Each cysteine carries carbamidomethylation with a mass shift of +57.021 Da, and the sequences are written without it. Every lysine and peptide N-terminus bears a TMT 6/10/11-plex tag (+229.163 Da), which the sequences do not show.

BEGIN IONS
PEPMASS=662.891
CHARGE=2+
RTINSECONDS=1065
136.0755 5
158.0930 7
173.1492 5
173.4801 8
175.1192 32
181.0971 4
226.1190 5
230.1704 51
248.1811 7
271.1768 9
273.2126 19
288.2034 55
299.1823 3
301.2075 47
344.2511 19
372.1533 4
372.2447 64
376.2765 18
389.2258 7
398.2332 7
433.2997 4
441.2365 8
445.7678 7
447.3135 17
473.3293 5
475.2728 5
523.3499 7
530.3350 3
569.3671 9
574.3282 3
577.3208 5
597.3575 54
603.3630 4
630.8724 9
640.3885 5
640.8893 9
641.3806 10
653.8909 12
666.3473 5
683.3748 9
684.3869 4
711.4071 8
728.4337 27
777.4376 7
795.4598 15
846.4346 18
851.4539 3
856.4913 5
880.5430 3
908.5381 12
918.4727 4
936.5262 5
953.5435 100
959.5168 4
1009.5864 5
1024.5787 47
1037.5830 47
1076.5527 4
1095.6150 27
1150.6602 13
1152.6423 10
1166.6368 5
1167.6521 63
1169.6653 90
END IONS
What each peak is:
175.1192 → y1 +R
288.2034 → y2 +L
530.3350 → y4 +LE
728.4337 → y6 +PT
856.4913 → y7 +Q
953.5435 → y8 +P
1024.5787 → y9 +A
301.2075 → b1 +A
372.2447 → b2 +A
597.3575 → b4 +PQ
795.4598 → b6 +PT
908.5381 → b7 +L
1037.5830 → b8 +E
1150.6602 → b9 +L
158.0930 → y1-NH3
271.1768 → y2-NH3
711.4071 → y6-NH3
273.2126 → a1
344.2511 → a2
880.5430 → a7
1009.5864 → a8
653.8909 → p-H2O(2+)
226.1190 → internal PQ
441.2365 → internal PTLE
666.3473 → internal PQPTLE
230.1704 → tag ion
Peptide call: AAPQPTLELR (prob. 99%)
PTMs: only the fixed ones
Molecular formula: C56[13C]4H102N15[15N]O17
Calculated mass: 1323.7713 Da
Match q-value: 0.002
Neutral mass: 1323.767 Da
Order not fixed by the main ion series: P5-T6

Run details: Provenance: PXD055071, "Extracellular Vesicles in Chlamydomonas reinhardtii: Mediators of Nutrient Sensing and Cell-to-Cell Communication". Source species: Chlamydomonas reinhardtii. Recorded for this sample: material: extracellular vesicles from culture medium. Enzymatic digestion was performed using trypsin. Spectra were recorded on Orbitrap Fusion using HCD fragmentation.